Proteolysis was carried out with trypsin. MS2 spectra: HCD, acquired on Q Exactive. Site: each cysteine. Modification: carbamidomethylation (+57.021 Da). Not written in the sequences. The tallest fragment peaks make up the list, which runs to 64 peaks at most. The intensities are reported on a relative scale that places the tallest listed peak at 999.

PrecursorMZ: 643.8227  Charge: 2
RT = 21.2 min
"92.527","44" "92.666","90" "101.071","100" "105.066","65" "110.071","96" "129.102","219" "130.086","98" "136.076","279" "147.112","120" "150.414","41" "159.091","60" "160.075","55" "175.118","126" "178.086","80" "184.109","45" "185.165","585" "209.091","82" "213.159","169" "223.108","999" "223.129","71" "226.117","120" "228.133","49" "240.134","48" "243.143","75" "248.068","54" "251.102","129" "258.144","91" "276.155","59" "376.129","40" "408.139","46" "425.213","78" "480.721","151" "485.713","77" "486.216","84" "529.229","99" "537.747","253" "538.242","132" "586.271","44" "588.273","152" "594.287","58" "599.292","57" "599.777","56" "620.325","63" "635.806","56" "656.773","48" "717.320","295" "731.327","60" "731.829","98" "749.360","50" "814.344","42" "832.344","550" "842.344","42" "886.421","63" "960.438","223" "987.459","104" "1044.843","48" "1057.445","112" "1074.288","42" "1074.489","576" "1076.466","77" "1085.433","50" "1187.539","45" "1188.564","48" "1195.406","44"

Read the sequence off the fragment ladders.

Precursor neutral mass is 1285.631 Da (m/z 643.8227, charge state 2+).

Here is the y series, read from the C-terminus and starting from water plus a proton (19.018):
y1 175.118: +156.100 = R
y3 425.213: +250.095 = a mass that would fit S + Y
y4 588.273: +163.060 = Y
y5 717.320: +129.047 = E
y6 832.344: +115.024 = D
y7 960.438: +128.094 = K
y8 1074.489: +114.051 = N
From the last y ion up to MH+: 212.15 = a mass that would fit L/I + V

Partial sequence: [212.15]NKDEY[250.095]R.

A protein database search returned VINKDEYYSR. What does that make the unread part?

- VI: calculated 212.152, observed 212.15
- YS: calculated 250.095, observed 250.095
Peptide mass: 1285.630 Da (calculated).

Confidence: 99%
Annotation: 223.108 (internal YS-CO), 185.165 (a2), 1074.489 (y8), 832.344 (y6), 717.320 (y5), 136.076 (Y immonium), 537.747 (y8^2), 960.438 (y7), 213.159 (b2), 588.273 (y4), 480.721 (y7^2), 251.102 (internal YS), 175.118 (y1), 1057.445 (y8-NH3), 529.229 (y8-NH3^2), 425.213 (y3), 243.143 (internal NK), 594.287 (y9^2), 228.133 (internal IN), 408.139 (internal DEY), 814.344 (y6-H2O)